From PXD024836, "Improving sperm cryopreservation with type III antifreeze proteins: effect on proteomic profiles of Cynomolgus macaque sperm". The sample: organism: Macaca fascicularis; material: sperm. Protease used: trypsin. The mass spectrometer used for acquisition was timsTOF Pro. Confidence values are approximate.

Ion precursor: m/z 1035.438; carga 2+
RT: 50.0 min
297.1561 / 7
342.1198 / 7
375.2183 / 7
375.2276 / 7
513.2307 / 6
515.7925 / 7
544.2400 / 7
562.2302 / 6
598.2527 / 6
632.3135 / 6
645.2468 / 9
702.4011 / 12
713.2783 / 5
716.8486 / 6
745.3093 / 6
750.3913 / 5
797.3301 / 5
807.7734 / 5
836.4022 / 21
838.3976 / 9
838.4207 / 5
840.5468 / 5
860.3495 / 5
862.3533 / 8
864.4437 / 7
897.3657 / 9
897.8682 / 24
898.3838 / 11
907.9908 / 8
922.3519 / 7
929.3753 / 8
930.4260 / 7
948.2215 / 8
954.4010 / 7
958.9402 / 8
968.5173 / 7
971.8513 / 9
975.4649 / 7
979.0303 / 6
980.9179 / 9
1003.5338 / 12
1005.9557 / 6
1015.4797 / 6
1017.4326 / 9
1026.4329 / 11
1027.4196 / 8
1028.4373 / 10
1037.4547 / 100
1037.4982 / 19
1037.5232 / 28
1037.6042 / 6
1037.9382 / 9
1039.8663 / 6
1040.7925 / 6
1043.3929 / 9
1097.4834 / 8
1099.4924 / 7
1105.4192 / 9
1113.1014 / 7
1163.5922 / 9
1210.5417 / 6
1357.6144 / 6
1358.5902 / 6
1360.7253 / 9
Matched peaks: y3 (375.2276) | y7 (836.4022) | y10 (1210.5417) | y11 (1357.6144) | y15^2 (897.3657) | b5 (598.2527) | b6 (713.2783) | b7 (860.3495) | precursor-H2O^2 (1026.4329)
Candidate peptides:
1) YLM[+15.9949]SSDFNEMSTC[+57.0215]IIDK - 0.90
PTMs: oxidation on M3 and carbamidomethylation on C13
Formula: C87H136N20O32S3
Matched intensity: 12%
Backbone bonds with an ion: 6 of 16
Order not shown by the fragments: Y1-L2, M3-S5, N8-M10, S11-I14, I15-K17